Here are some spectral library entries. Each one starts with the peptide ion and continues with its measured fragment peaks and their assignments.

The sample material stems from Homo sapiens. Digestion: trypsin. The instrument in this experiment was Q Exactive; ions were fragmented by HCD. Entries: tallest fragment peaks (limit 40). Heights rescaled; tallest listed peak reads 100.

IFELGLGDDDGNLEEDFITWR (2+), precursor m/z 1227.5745
169.134	32	?
175.119	60	y1
200.103	23	?
233.165	65	a2
234.145	29	?
244.093	30	?
261.160	84	b2
277.117	47	int. FE
331.197	100	?
361.199	30	y2
390.201	75	b3
422.204	29	?
462.247	73	y3
484.324	37	?
494.260	27	?
560.308	25	b5
571.355	33	?
575.331	24	y4
722.398	84	y5
756.438	47	?
776.901	37	?
827.472	38	?
837.424	27	y6
958.510	32	?
966.469	35	y7
1029.550	35	?
1095.509	49	y8
1208.591	34	y9
1217.609	44	?
1288.640	40	?
1379.659	71	y11
1403.681	41	?
1494.693	39	y12
1502.755	25	?
1573.765	25	?
1609.724	38	y13
1644.812	31	?
1781.754	81	y15
1894.836	24	y16
1951.877	60	y17
Reliability: secure

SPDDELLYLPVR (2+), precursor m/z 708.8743
102.055	11	immonium E
110.072	21	?
120.081	44	?
129.066	11	?
129.102	30	?
136.076	28	immonium Y
143.118	12	?
157.097	75	a2
169.134	24	int. PV-CO
171.113	11	?
175.119	65	y1
185.092	52	b2
197.128	19	int. PV
200.139	23	?
213.087	37	int. PD
228.134	14	?
282.108	14	b3-H2O
300.118	26	b3
328.113	41	int. PDD
354.213	34	y3-NH3
371.240	63	y3
415.146	27	b4
457.157	20	int. PDDE
484.324	44	y4
526.176	13	b5-H2O
544.186	17	b5
566.815	12	?
570.240	14	int. PDDEL
647.387	100	y5
760.471	99	y6
794.416	11	?
821.443	20	?
869.971	20	?
873.555	50	y7
918.497	16	?
1002.599	36	y8
1034.565	11	?
1035.567	22	?
1117.624	34	y9
1232.652	44	y10
Reliability: secure

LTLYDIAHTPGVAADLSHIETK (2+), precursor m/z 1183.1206
175.119	13	?
197.129	9	b2-H2O
215.138	12	b2
239.114	14	int. HT
244.166	7	?
248.160	14	y2
310.149	7	int. AHT
310.212	18	b3-H2O
359.191	16	y3-H2O
377.202	13	y3
392.181	18	int. LYD
490.287	23	y4
493.229	13	int. TLYD
588.301	14	b5-H2O
606.312	24	b5
627.345	19	y5
677.347	6	?
714.384	21	?
827.460	21	y7
848.430	11	?
899.488	13	?
927.504	19	?
928.495	10	?
961.510	18	?
984.526	7	?
1010.526	12	b9-H2O
1028.540	37	b9
1062.568	7	?
1084.559	16	y10
1090.546	11	?
1174.115	17	p-H2O++
1191.597	11	?
1240.646	11	y12
1319.688	12	y13-H2O
1337.705	100	y13
1438.748	23	y14
1575.809	19	y15
1646.828	15	?
1720.904	13	?
1738.879	7	?
Reliability: secure

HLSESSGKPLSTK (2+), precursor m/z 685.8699
110.071	90	immonium H
115.087	10	?
120.081	9	?
129.102	100	y1-H2O
130.086	16	y1-NH3
136.075	14	?
138.066	13	?
143.081	17	?
147.113	27	y1
169.097	8	?
175.119	26	?
186.123	11	int. GK
214.119	14	?
221.128	43	?
223.155	87	a2
248.161	10	y2
249.122	10	?
251.150	97	b2
272.172	8	?
290.161	8	?
315.148	11	?
335.191	11	y3
355.169	12	?
465.729	12	?
466.230	12	?
545.330	39	y5
610.305	9	?
622.316	8	?
624.835	11	?
632.815	10	?
633.346	64	?
676.869	12	?
826.397	8	b8
873.482	11	?
904.502	8	y9
956.419	8	?
1120.583	47	y11
1190.479	12	?
1191.467	14	?
1233.649	9	?
Reliability: secure